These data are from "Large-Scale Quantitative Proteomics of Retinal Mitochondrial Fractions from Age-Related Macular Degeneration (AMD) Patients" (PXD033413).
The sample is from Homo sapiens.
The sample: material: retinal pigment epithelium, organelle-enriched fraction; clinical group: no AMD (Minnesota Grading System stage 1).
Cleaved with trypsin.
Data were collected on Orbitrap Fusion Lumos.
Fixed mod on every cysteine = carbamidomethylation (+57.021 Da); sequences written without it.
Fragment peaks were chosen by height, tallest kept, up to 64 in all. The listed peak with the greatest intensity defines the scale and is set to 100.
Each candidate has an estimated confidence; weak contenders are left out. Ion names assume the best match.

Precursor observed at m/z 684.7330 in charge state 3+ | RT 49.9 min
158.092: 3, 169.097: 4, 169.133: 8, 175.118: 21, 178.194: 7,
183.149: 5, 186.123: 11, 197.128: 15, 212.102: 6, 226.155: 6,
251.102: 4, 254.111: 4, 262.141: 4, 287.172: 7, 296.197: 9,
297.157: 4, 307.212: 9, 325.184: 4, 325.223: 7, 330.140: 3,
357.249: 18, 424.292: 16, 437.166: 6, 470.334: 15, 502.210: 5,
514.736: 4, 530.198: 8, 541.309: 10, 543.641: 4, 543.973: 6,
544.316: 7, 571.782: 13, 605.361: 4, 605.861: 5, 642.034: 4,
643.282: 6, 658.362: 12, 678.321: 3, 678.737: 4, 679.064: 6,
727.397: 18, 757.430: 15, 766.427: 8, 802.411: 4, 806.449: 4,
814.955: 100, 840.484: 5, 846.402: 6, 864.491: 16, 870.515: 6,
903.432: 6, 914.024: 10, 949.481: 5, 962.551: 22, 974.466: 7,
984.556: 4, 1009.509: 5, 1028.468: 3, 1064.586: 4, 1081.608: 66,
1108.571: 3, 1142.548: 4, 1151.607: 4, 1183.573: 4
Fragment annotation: 175.118 y1, 766.427 y13^2, 814.955 y14^2, 864.491 y15^2, 914.024 y16^2, 962.551 y17^2, 642.034 y17^3, 226.155 b2, 325.223 b3, 424.292 b4, 158.092 y1-NH3, 757.430 y13-H2O^2, 806.449 y14-NH3^2, 307.212 b3-H2O, 678.737 prec-H2O^3, 679.064 prec-NH3^3, 169.133 PV-CO internal, 197.128 PV internal, 296.197 PVV internal
Best match: KPVVPGHVLVCPLRPVER - 0.90
Calculated mass: 2051.1826 Da | Mass error: -2.7 ppm | Protein match: Bis(5'-adenosyl)-triphosphatase (FHIT, P49789) | Residues: 29-46